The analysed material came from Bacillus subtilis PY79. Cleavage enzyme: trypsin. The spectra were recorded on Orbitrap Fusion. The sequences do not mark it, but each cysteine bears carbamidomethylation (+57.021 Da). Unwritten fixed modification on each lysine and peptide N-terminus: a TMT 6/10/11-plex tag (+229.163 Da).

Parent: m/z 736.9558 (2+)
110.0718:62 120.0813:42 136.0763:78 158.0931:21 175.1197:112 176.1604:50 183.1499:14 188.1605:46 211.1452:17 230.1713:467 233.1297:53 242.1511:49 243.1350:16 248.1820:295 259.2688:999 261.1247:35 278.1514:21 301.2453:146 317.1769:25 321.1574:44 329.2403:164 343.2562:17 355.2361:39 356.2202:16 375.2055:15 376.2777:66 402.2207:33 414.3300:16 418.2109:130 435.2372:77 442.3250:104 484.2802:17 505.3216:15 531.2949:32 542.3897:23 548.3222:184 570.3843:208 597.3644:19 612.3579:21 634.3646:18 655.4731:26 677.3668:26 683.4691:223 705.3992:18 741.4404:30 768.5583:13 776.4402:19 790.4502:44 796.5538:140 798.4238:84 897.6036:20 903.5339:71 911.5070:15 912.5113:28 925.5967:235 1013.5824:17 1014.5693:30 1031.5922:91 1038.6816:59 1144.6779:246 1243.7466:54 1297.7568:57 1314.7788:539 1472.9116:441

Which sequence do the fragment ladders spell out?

The neutral mass is 1471.897 Da for the 2+ precursor at m/z 736.9558.

Beginning at water plus a proton (19.018), read the y ions from the C-terminus:
y1 175.1197: +156.1019 = R
y3 435.2372: +260.1175 = tentatively L/I + M(+15.99), or P + Y, order unknown
y4 548.3222: +113.0850 = L/I
y5 677.3668: +129.0446 = E
y6 790.4502: +113.0834 = L/I
y7 903.5339: +113.0837 = L/I
y8 1031.5922: +128.0583 = Q
y9 1144.6779: +113.0857 = L/I
Gap from the last y ion to MH+: 328.23 = V with the terminal +229.16

b ladder as read from the N-terminus, with a proton (1.007) as the base:
b1 329.2403: +328.2330 = V with the terminal +229.16
b2 442.3250: +113.0847 = L/I
b3 570.3843: +128.0593 = Q
b4 683.4691: +113.0848 = L/I
b5 796.5538: +113.0847 = L/I
b6 925.5967: +129.0429 = E
b7 1038.6816: +113.0849 = L/I
MH+ less water exceeds the last b ion by 416.21, corresponding to a gap of unknown composition

Sequence with mass gaps: VLQLLEL<gap 260.1175>R. Read L as L or I.

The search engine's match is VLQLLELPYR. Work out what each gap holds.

PY accounts for the 260.1175 gap (calc. 260.116).
Peptide mass: 1471.897 Da (calculated).

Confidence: 0.99
Ion assignments:
y1	175.1197
y3	435.2372
y4	548.3222
y5	677.3668
y6	790.4502
y7	903.5339
y8	1031.5922
y9	1144.6779
b1	329.2403
b2	442.3250
b3	570.3843
b4	683.4691
b5	796.5538
b6	925.5967
b7	1038.6816
y1-NH3	158.0931
y2-NH3	321.1574
y3-NH3	418.2109
y4-NH3	531.2949
y8-H2O	1013.5824
y8-NH3	1014.5693
a1	301.2453
a2	414.3300
a3	542.3897
a4	655.4731
a5	768.5583
a6	897.6036
p	1472.9116
internal LQL	355.2361
internal LLE	356.2202
internal QLLE	484.2802
Y immonium	136.0763
intact tag	230.1713